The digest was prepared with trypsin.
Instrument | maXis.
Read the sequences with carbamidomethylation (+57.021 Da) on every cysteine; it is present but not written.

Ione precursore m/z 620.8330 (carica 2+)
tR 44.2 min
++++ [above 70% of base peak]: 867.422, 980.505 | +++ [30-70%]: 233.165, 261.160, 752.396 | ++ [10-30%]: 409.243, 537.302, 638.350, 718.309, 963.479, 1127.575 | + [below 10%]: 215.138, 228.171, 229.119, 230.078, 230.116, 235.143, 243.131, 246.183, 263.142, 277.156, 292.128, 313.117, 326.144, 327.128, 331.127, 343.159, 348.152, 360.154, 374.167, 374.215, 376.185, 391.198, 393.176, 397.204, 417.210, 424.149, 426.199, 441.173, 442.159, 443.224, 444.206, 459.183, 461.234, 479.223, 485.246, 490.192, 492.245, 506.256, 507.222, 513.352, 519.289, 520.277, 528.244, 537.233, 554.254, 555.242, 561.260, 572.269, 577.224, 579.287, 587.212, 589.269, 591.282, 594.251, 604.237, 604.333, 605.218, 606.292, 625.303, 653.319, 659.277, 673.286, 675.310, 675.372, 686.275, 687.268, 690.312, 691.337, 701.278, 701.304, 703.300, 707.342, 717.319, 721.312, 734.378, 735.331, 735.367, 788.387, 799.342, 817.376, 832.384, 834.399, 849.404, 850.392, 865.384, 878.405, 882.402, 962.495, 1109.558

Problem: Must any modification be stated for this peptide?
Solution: Negative.

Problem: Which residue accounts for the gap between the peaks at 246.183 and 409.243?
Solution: Observed difference: 163.060. Matching residue: tyrosine (Y). Residue mass: 163.063.

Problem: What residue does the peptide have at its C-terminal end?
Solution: Lysine (K).

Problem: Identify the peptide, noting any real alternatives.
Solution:
1. LFLDNTQYVK (almost certain, 99%)

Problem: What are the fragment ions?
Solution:
980.505  y8
867.422  y7
233.165  a2
261.160  b2
752.396  y6
409.243  y3
1127.575  y9
537.302  y4
638.350  y5
963.479  y8-NH3
459.183  int(DNTQ)
850.392  y7-NH3
735.367  y6-NH3
444.206  int(LDNT)
520.277  y4-NH3
507.222  int(NTQY)
313.117  int(DNT-H2O)
376.185  int(FLD)
230.116  int(TQ)
393.176  int(TQY)
246.183  y2
391.198  int(QYV)
962.495  y8-H2O
331.127  int(DNT)
519.289  y4-H2O
849.404  y7-H2O
292.128  int(QY)
734.378  y6-H2O
235.143  int(YV-CO)
229.119  int(LD)
228.171  y2-H2O
230.078  int(DN)
263.142  int(YV)
492.245  int(TQYV)
1109.558  y9-H2O

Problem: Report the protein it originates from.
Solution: 26S proteasome non-ATPase regulatory subunit 2 homolog A (RPN1A, Q9SIV2), residues 265 to 274.